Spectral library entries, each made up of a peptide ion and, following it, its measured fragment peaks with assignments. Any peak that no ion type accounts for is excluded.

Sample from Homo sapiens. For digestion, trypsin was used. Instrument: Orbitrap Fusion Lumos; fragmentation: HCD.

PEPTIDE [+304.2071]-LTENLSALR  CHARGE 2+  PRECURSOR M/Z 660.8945
#1 158.093|0.14 (y1-NH3)
#2 175.119|1.00 (y1)
#3 271.177|0.27 (y2-NH3)
#4 288.203|0.06 (y2)
#5 305.215|0.16 (whole tag)
#6 342.214|0.14 (y3-NH3)
#7 345.141|0.09 (internal-TEN)
#8 359.240|0.12 (y3)
#9 390.304|0.21 (a1)
#10 418.299|0.52 (b1)
#11 429.246|0.09 (y4-NH3)
#12 446.272|0.11 (y4)
#13 519.347|0.14 (b2)
#14 559.357|0.11 (y5)
#15 648.390|0.32 (b3)
#16 651.889|0.30 (precursor-H2O 2+)
#17 656.373|0.11 (y6-NH3)
#18 673.400|0.53 (y6)
#19 762.432|0.66 (b4)
#20 802.441|0.14 (y7)
#21 847.520|0.09 (a5)
#22 875.516|0.28 (b5)
#23 903.489|0.69 (y8)
#24 934.552|0.06 (a6)
#25 944.536|0.13 (b6-H2O)
#26 962.547|0.34 (b6)
#27 1005.590|0.07 (a7)
#28 1015.574|0.19 (b7-H2O)
#29 1033.585|0.39 (b7)
ID confidence: firm, 99%

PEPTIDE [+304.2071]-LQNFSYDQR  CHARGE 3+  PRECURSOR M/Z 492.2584
#1 120.081|0.70 (F immonium)
#2 136.076|0.16 (Y immonium)
#3 158.093|0.03 (y1-NH3)
#4 175.119|0.17 (y1)
#5 223.108|0.09 (internal-SY-CO)
#6 244.093|0.03 (internal-DQ)
#7 251.103|0.02 (internal-SY)
#8 285.167|0.04 (y2-H2O)
#9 286.151|0.12 (y2-NH3)
#10 303.178|1.00 (y2)
#11 305.215|0.24 (whole tag)
#12 390.304|0.16 (a1)
#13 401.178|0.04 (y3-NH3)
#14 418.205|0.16 (y3)
#15 418.299|0.80 (b1)
#16 518.363|0.04 (a2)
#17 546.358|0.48 (b2)
#18 564.241|0.03 (y4-NH3)
#19 581.268|0.31 (y4)
#20 632.406|0.09 (a3)
#21 643.374|0.06 (b3-NH3)
#22 660.401|0.57 (b3)
#23 668.300|0.61 (y5)
#24 807.468|0.02 (b4)
#25 815.368|0.13 (y6)
#26 877.477|0.02 (b5-NH3)
#27 912.385|0.05 (y7-NH3)
#28 929.410|0.08 (y7)
ID confidence: firm, 99%

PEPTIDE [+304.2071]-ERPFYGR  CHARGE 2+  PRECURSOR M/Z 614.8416
#1 112.087|0.02 (R-NH3 immonium)
#2 136.076|0.03 (Y immonium)
#3 157.109|0.03 (y1-H2O)
#4 158.093|0.02 (y1-NH3)
#5 175.119|0.11 (y1)
#6 232.141|0.02 (y2)
#7 305.215|0.01 (whole tag)
#8 378.178|0.01 (y3-NH3)
#9 395.204|0.01 (y3)
#10 398.217|0.02 (y6 2+)
#11 434.258|0.06 (b1)
#12 527.786|0.02 (b6 2+)
#13 573.332|0.04 (b2-NH3)
#14 590.359|0.06 (b2)
#15 605.838|0.09 (precursor-H2O 2+)
#16 606.329|1.00 (precursor-NH3 2+)
#17 622.298|0.02 (y5-NH3)
#18 639.325|0.16 (y5)
#19 778.400|0.02 (y6-NH3)
#20 795.426|0.04 (y6)
#21 817.454|0.04 (b4-NH3)
#22 1026.571|0.03 (a6)
#23 1054.556|0.05 (b6)
ID confidence: good, 95%

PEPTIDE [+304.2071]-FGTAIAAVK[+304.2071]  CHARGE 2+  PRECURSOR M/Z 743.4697
#1 120.081|0.14 (F immonium)
#2 305.215|0.36 (whole tag)
#3 424.288|0.09 (a1)
#4 451.321|1.00 (y1)
#5 452.284|0.30 (b1)
#6 509.306|0.09 (b2)
#7 550.389|0.30 (y2)
#8 610.354|0.20 (b3)
#9 621.427|0.39 (y3)
#10 653.395|0.08 (a4)
#11 681.391|0.45 (b4)
#12 692.464|0.39 (y4)
#13 766.480|0.10 (a5)
#14 794.475|0.49 (b5)
#15 805.549|0.19 (y5)
#16 865.511|0.44 (b6)
#17 876.584|0.11 (y6)
#18 936.549|0.47 (b7)
#19 977.634|0.06 (y7)
#20 1034.655|0.26 (y8)
#21 1035.617|0.28 (b8)
ID confidence: firm, 99%